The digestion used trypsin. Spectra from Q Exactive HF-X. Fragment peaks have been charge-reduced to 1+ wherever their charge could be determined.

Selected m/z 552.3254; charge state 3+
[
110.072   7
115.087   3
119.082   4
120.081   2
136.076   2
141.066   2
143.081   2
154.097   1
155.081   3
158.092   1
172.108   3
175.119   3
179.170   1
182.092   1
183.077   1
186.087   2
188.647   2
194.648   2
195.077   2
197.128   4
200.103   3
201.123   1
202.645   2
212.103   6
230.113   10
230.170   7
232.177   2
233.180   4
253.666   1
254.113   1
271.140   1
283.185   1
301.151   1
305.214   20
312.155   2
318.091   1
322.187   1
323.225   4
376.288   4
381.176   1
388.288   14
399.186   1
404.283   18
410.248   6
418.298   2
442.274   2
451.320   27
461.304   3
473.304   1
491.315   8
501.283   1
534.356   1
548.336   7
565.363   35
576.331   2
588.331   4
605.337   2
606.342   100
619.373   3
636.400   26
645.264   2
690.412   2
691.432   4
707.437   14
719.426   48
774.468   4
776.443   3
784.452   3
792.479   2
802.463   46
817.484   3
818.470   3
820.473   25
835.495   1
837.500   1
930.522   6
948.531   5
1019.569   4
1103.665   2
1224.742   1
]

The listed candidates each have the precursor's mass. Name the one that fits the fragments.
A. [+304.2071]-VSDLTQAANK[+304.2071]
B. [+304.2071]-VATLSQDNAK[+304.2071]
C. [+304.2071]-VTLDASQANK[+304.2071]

A ([+304.2071]-VSDLTQAANK[+304.2071]). Matching the b and y ions to the spectrum gives 13 for A, 4 for B and 6 for C.

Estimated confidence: 0.99
Matched peaks: 451.32 is y1, 565.36 is y2, 283.19 is y2++, 636.40 is y3, 707.44 is y4, 835.50 is y5, 404.28 is b1, 491.32 is b2, 606.34 is b3, 719.43 is b4, 820.47 is b5, 948.53 is b6, 1019.57 is b7, 548.34 is y2-NH3, 619.37 is y3-NH3, 690.41 is y4-NH3, 818.47 is y5-NH3, 473.30 is b2-H2O, 588.33 is b3-H2O, 802.46 is b5-H2O, 930.52 is b6-H2O, 376.29 is a1, 691.43 is a4, 792.48 is a5, 115.09 is int(AA-CO), 143.08 is int(AA), 158.09 is int(AN-CO), 172.11 is int(QA-CO), 186.09 is int(AN), 200.10 is int(QA), 212.10 is int(TQ-H2O), 230.11 is int(TQ), 271.14 is int(QAA), 301.15 is int(TQA), 305.21 is whole tag